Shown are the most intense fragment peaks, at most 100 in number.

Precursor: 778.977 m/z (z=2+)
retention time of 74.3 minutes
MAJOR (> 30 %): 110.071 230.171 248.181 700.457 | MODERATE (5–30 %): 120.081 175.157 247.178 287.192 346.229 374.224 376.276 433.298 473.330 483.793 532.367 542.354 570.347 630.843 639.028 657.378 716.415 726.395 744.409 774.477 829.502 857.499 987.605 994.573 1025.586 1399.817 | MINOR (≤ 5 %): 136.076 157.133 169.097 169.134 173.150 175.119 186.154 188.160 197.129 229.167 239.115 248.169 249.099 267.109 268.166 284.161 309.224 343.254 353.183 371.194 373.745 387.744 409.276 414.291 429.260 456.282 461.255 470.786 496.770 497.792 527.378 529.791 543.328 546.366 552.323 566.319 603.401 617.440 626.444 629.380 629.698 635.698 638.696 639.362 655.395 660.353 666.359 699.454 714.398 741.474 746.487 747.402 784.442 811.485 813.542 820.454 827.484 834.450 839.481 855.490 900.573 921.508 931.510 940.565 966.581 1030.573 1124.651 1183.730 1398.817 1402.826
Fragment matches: 230.171 cleaved tag; 268.166 internal-PAV; 284.161 internal-SPV; 287.192 b1; 346.229 a2; 371.194 internal-SPVS; 374.224 b2; 376.276 y1; 433.298 y2; 532.367 y3; 542.354 a4; 570.347 b4; 603.401 y4; 629.380 a5; 639.362 b5-H2O; 657.378 b5; 700.457 y5; 716.415 a6; 726.395 b6-H2O; 744.409 b6; 813.542 y6; 829.502 a7; 839.481 b7-H2O; 857.499 b7; 900.573 y7; 987.605 y8; 1025.586 b9; 1124.651 b10; 1183.730 y10
Best hit: [+229.1629]-GSPVSSLPAVGK[+229.1629]
Est. probability: 0.99
Modifications: a TMT 6/10/11-plex tag on the N-terminus and a TMT 6/10/11-plex tag on K12
Formula: C64[13C]8H123N15[15N]2O20
Calculated mass: 1555.9339 Da
Matched intensity: 45%
Cleavages seen: 10 of 11
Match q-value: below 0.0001
Taxon: Homo sapiens
Precursor neutral mass: 1555.939 Da
Order taken from the database: P3-V4

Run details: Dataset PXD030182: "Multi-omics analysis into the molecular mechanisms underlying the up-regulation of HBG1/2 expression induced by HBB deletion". Sample from Homo sapiens. Conditions of this sample: strain: HUDEP2; material: cells; mixed conditions: wild type and HBB knockout. Enzymatic digestion was performed using trypsin. Which instrument and fragmentation? LTQ Orbitrap and HCD.